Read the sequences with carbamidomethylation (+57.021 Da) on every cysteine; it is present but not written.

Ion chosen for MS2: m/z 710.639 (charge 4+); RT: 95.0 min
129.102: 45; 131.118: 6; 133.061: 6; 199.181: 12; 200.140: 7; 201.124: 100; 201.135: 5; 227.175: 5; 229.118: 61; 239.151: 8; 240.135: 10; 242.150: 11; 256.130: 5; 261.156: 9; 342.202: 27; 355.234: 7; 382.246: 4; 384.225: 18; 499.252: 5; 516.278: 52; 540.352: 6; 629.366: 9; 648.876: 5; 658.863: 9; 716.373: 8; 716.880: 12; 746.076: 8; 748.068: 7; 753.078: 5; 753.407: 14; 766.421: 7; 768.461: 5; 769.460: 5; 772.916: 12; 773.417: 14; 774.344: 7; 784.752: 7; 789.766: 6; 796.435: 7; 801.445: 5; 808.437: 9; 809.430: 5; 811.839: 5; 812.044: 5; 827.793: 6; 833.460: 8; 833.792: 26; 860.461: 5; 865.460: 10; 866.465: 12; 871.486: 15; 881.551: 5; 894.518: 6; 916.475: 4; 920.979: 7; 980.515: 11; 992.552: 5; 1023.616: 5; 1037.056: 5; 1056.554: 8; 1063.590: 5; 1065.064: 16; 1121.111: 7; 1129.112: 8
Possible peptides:
* DLILQKGITQNALDYMKKHIPSAKN (prob. 99%)
PTMs: none
Chemical formula: C126H211N35O37S
Explained intensity: 63%
Precursor neutral mass: 2838.527 Da
Order not fixed by the main ion series: D1-L2, L4-Q5, T9-Q10, Y15-K17, P21-A23
Explained peaks:
y1 133.061
int. LI-CO 199.181
int. AK 200.140
a2 201.124
int. LI 227.175
b2 229.118
int. LQ 242.150
int. PSA 256.130
y2 261.156
b3 342.202
int. ILQ 355.234
int. PSAK 384.225
y5-NH3 499.252
y5 516.278
y6 629.366
y11++ 658.863
y12++ 716.373
y12++ isotope 716.880
y20+++ 753.078
y7 766.421
b7 768.461
y13++ 772.916
y13++ isotope 773.417
y14++ 808.437
y22+++ 833.460
y15++ 865.460
b8 881.551
y8 894.518
y16-NH3++ 920.979
y19-NH3++ 1056.554
y19++ 1065.064
y20++ 1129.112

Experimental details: The proteins underwent Asp-N digestion. Precursors were fragmented using HCD; instrument: Orbitrap Exploris 480.